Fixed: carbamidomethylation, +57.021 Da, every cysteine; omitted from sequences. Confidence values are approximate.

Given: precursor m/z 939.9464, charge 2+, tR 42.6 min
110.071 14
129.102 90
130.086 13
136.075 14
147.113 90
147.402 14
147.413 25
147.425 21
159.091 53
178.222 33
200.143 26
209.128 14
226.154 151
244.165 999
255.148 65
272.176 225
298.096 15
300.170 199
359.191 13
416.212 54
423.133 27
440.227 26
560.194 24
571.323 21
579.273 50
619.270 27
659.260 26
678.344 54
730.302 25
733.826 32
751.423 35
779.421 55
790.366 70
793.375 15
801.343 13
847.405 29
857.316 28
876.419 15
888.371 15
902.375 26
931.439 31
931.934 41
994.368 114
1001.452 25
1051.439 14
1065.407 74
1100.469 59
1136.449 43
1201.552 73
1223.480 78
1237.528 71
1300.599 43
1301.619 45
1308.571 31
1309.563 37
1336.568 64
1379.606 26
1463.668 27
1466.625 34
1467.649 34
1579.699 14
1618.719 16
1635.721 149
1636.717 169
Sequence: WLLSAAHCFDVYGDPK
Posterior probability: 99%
Chemical formula: C87H123N21O24S
Share of listed intensity explained: 80%
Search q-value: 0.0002
Observed mass: 1877.878 Da
What each peak is:
  244.165 y2
  272.176 a2
  300.170 b2
  1636.717 b14 iso1
  226.154 y2-H2O
  1635.721 b14
  147.113 y1
  129.102 y1-H2O
  1201.552 b10
  1237.528 y10
  790.366 y14 2+
  1100.469 y9
  779.421 b7
  678.344 y6
  416.212 y4
  159.091 imm. W
  579.273 y5
  1301.619 b11 iso1
  1300.599 b11
  931.934 parent-NH3 2+ iso1
  1309.563 y11 iso1
  751.423 a7
  1467.649 y13 iso1
  1466.625 y13
  733.826 y13 2+
  1308.571 y11
  931.439 parent-NH3 2+
  619.270 y10 2+
  1463.668 b12
  423.133 int(CFD)
  1379.606 y12
  560.194 int(HCFD)
  571.323 b5
  793.375 y7
  298.096 int(HC)
  136.075 imm. Y
  110.071 imm. H
  1579.699 y14
  130.086 y1-NH3
  359.191 y3

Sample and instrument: Recorded for this sample: run type: standard; material: synthetic tryptic peptide pool. The spectra come from Orbitrap Fusion ETD, and fragmentation was by HCD. The sample consists of synthetic peptides.